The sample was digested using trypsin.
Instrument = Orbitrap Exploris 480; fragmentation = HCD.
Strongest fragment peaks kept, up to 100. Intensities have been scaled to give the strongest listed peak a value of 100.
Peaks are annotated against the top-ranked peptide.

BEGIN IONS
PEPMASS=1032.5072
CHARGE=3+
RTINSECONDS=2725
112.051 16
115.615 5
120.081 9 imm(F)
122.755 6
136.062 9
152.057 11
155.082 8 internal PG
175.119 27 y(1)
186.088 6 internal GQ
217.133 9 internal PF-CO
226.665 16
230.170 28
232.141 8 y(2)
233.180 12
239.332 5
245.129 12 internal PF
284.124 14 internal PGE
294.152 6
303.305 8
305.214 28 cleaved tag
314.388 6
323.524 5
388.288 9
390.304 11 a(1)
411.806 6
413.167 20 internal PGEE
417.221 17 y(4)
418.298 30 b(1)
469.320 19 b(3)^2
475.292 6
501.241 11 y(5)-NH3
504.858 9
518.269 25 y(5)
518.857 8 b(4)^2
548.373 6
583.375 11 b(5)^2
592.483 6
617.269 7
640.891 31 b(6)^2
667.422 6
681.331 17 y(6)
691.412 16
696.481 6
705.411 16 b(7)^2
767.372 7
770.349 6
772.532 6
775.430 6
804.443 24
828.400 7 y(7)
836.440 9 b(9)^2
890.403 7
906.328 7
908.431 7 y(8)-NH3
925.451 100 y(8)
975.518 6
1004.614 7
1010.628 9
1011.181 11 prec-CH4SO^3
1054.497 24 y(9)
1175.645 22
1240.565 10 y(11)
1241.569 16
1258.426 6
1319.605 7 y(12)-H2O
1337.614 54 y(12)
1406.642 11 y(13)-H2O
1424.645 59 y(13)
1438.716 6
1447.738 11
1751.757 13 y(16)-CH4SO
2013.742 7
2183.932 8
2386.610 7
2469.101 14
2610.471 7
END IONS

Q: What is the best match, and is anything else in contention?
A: (tmtpro)-LK(tmtpro)SVEDEM(ox)DSPGEEPFYTGQGR (99%)

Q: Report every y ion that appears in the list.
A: y1, y2, y4, y5, y6, y7, y8, y9, y11, y12 and y13.

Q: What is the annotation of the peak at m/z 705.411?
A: Identity of m/z 705.411: b(7)^2 - the first 7 residues (LKSVEDE), charge 2+.

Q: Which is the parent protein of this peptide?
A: Nuclear factor 1 A-type (NFIA, Q12857), residues 278 to 299.

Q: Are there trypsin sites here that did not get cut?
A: Number missed: 1, directly after K2.